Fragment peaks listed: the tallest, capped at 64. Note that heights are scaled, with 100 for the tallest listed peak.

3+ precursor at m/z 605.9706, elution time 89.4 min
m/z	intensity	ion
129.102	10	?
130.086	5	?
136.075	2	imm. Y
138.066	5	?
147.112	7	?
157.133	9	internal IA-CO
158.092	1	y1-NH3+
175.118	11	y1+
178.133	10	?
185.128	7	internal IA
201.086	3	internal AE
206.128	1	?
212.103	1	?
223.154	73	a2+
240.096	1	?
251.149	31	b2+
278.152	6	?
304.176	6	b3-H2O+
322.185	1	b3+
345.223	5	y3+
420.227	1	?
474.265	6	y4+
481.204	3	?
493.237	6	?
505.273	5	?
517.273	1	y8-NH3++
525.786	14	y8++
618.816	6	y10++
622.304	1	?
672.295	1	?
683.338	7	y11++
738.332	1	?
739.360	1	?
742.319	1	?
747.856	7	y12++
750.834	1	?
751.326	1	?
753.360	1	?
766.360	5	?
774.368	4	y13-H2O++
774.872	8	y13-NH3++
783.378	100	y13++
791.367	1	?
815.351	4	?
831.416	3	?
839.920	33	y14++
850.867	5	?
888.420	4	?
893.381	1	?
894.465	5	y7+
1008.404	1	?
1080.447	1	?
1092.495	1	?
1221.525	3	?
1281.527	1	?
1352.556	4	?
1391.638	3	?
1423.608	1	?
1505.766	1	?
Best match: HIAEEADRKYEEVAR
Est. probability: 0.99
Mods: none; Molecular formula: C77H122N24O27; Precursor error: -0.6 ppm; Matched intensity: 75%; Bond coverage: 10 of 14; Precursor neutral mass: 1814.890 Da; Order not fixed by the main ion series: A6-D7, K9-E11, V13-A14

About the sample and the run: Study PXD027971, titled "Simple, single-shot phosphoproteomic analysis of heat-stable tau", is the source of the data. The study covers Macaca mulatta and Rattus norvegicus. Experimental condition: material: dorsolateral prefrontal cortex; time: 25.3 years of age; age group: aged; extract: heat-stable fraction, total lysate (unenriched). Digested with trypsin. Spectrometer: Q Exactive.